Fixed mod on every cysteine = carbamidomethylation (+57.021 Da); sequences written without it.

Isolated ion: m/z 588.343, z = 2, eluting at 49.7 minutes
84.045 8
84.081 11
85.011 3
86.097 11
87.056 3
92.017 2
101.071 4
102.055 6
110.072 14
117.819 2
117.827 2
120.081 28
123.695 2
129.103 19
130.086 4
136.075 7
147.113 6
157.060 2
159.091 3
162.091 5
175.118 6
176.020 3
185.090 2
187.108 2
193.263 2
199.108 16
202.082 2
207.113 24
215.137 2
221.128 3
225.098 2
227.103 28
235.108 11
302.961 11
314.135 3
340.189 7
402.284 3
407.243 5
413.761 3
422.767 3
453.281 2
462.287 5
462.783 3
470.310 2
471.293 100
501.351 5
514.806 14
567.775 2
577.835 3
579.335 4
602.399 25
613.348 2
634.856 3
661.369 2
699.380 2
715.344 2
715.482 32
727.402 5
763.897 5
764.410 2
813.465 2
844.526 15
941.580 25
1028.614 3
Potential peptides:
  FSPELTVRVK, probability 99%
Chemical formula: C54H90N14O15
Intensity explained: 78%
Bonds covered: 8 of 9
Protein: Histone acetyltransferase KAT6A (KAT6A, Q92794)
Location: 244-253
Observed mass: 1174.671 Da
Residues the ladder does not order: R8-V9
What each peak is:
84.045 → E-H2O immonium
84.081 → K-NH3 immonium
86.097 → L/I immonium
102.055 → E immonium
120.081 → F immonium
129.103 → y1-H2O
130.086 → y1-NH3
147.113 → y1
199.108 → internal-PE-CO
207.113 → a2
215.137 → internal-LT
227.103 → internal-PE
235.108 → b2
314.135 → internal-SPE
340.189 → internal-PEL
402.284 → y3
413.761 → y7-H2O++
422.767 → y7++
462.287 → y8-H2O++
462.783 → y8-NH3++
470.310 → internal-LTVR
471.293 → y8++
501.351 → y4
514.806 → y9++
579.335 → parent-H2O++
602.399 → y5
715.482 → y6
844.526 → y7
941.580 → y8
1028.614 → y9

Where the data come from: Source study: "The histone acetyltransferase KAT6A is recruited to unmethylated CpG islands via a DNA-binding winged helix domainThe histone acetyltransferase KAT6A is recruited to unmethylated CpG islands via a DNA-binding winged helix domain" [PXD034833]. Taxon: Homo sapiens. Affinity purification–mass spectrometry to identify interaction partners of the histone acetyltransferase KAT6A. FLAG-HA-tagged wild-type KAT6A, a winged helix WH1 KQ-AA DNA-binding mutant and a FLAG-HA-GFP control were stably expressed in HEK293 cells and immunoprecipitated, in biological triplicates. Conditions of this sample: strain: HEK293; material: cells; extract: FLAG immunoprecipitation. Proteins were digested with trypsin. Fragmentation: HCD; instrument: Q Exactive HF.